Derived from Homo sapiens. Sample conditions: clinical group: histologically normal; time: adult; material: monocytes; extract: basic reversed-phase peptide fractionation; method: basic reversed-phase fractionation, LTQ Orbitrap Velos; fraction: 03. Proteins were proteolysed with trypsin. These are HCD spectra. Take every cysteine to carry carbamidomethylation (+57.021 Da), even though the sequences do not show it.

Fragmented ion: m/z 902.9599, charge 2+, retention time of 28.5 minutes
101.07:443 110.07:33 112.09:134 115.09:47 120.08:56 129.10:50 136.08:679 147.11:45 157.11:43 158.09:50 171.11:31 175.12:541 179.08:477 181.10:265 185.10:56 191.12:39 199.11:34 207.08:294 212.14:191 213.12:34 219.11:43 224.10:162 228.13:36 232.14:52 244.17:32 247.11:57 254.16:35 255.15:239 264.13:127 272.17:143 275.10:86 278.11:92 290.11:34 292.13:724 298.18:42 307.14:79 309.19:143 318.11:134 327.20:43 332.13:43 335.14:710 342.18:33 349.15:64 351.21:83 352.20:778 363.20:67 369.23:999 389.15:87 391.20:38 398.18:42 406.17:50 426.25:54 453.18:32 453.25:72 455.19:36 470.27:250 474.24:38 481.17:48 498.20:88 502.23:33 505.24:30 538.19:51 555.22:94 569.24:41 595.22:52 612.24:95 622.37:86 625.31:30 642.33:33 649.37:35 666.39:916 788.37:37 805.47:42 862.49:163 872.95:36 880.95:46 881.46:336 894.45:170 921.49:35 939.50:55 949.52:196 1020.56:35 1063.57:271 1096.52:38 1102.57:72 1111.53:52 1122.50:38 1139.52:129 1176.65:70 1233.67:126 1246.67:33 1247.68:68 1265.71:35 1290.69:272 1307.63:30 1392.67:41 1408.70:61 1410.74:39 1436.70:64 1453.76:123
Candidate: [Carbamyl]-YQYGGLNSGRPVTPPR
Probability: 99%
Lower-ranked matches: n/a
Monoisotopic mass: 1803.9016 Da
Explained intensity: 80%
Bond coverage: 10 of 15
Species: Homo sapiens
Precursor neutral mass: 1803.905 Da
Order not fixed by the main ion series: L6-R10, P11-V12
Peaks accounted for:
101.07 → Imm-Q
112.09 → Imm-R-NH3
136.08 → Imm-Y
157.11 → y1-H2O
158.09 → y1-NH3
171.11 → int(GL)
175.12 → y1
179.08 → a1
181.10 → int(TP-H2O)
199.11 → int(TP)
207.08 → b1
228.13 → int(LN)
254.16 → y2-H2O
255.15 → y2-NH3
264.13 → int(QY-CO)
272.17 → y2
278.11 → int(YGG)
292.13 → int(QY)
298.18 → int(PVT)
307.14 → a2
318.11 → b2-NH3
335.14 → b2
342.18 → int(GGLN)
349.15 → int(QYG)
351.21 → y3-H2O
352.20 → y3-NH3
369.23 → y3
391.20 → int(YGGL)
406.17 → int(QYGG)
453.25 → y4-NH3
470.27 → y4
481.17 → b3-NH3
498.20 → b3
538.19 → b4-NH3
555.22 → b4
595.22 → b5-NH3
612.24 → b5
649.37 → y6-NH3
666.39 → y6
805.47 → y7-NH3
862.49 → y8-NH3
894.45 → parent-NH3^2
949.52 → y9-NH3
1063.57 → y10-NH3
1111.53 → a10
1122.50 → b10-NH3
1139.52 → b10
1176.65 → y11-NH3
1233.67 → y12-NH3
1290.69 → y13-NH3
1408.70 → a13
1436.70 → b13
1453.76 → y14-NH3